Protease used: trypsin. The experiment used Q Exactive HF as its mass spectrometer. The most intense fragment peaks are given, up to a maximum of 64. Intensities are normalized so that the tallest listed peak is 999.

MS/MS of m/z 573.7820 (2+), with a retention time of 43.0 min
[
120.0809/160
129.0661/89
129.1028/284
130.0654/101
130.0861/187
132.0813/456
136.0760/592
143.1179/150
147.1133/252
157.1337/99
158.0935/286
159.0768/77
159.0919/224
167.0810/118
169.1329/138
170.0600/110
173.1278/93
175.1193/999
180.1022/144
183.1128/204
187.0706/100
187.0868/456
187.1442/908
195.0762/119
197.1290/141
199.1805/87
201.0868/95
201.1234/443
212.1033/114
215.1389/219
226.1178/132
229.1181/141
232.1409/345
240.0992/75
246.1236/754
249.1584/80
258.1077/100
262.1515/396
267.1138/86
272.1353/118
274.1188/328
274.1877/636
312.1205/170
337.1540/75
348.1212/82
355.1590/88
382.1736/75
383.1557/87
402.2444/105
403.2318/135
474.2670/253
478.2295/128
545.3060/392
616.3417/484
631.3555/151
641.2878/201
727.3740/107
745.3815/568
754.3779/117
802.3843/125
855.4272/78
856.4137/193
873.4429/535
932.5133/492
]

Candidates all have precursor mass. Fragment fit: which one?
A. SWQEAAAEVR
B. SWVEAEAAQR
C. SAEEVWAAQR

The answer is A. Totals of matched b and y ions: 9 for A, 3 for B and 2 for C.

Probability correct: 0.99
What each peak is: y1 (175.1193); a2 (246.1236); y2 (274.1877); y7 (745.3815); y8 (873.4429); y6 (616.3417); y5 (545.3060); b2 (274.1188); y1-NH3 (158.0935); y4 (474.2670); imm(W) (159.0919); y8-NH3 (856.4137); y3 (403.2318); y7-H2O (727.3740); y8-H2O (855.4272)